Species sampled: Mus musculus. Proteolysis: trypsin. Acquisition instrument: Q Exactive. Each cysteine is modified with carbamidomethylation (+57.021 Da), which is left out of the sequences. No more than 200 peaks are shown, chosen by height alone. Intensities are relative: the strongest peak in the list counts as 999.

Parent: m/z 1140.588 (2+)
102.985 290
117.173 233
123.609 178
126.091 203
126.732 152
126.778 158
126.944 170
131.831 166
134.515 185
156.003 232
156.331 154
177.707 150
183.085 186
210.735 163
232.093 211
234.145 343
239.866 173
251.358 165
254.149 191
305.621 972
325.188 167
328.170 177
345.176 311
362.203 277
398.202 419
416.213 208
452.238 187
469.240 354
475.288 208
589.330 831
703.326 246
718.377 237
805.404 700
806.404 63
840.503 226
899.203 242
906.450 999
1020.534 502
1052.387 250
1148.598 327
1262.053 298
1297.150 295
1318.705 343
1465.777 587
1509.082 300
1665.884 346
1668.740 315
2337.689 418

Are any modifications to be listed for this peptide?
Yes: acetylation on K11.

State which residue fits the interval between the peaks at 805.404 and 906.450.
Gap of 101.046 observed, consistent with residue mass 101.048 for threonine (T).

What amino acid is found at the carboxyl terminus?
Lysine, i.e. K.

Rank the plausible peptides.
SGSLAAESIFK[+42.0106]QLTSENLQSK (99%)

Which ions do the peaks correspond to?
[(234.145, "y2"), (362.203, "y3"), (475.288, "y4"), (589.330, "y5"), (718.377, "y6"), (805.404, "y7"), (906.450, "y8"), (232.093, "b3"), (345.176, "b4"), (416.213, "b5"), (703.326, "b8"), (398.202, "b5-H2O"), (469.240, "b6-H2O"), (126.091, "immonium K(ac)-NH3"), (806.404, "y7 iso1")]